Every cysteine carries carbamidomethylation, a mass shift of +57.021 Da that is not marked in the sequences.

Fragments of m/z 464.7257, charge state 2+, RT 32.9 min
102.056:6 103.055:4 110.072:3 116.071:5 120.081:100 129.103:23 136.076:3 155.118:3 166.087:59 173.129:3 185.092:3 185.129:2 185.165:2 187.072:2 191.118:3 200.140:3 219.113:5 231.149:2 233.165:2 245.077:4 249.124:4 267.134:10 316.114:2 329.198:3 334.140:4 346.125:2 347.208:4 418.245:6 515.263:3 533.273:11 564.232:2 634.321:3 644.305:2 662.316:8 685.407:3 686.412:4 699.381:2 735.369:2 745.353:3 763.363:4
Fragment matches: {"166.09": "y1 +F", "267.13": "y2 +T", "200.14": "b2 +KA", "347.21": "b3 +F", "418.25": "b4 +A", "533.27": "b5 +D", "662.32": "b6 +E", "763.36": "b7 +T", "249.12": "y2-H2O", "564.23": "y5-H2O", "329.20": "b3-H2O", "515.26": "b5-H2O", "644.31": "b6-H2O", "745.35": "b7-H2O", "634.32": "a6", "735.37": "a7", "187.07": "AD internal", "191.12": "AF-CO internal", "219.11": "AF internal", "245.08": "DE internal", "316.11": "ADE internal", "334.14": "FAD internal", "346.13": "DET internal", "102.06": "E immonium", "120.08": "F immonium"}
Sequence: KAFADETF [99%]
Modifications: none
Elemental formula: C43H61N9O14
Monoisotopic mass: 927.4338 Da
Precursor error: +3.3 ppm
Cleavages seen: 6 of 7
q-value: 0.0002

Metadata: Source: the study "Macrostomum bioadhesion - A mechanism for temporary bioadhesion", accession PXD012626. Sample organism: Macrostomum lignano. The proteins had been digested by Lys-N. Instrument: Q Exactive; fragmentation: HCD.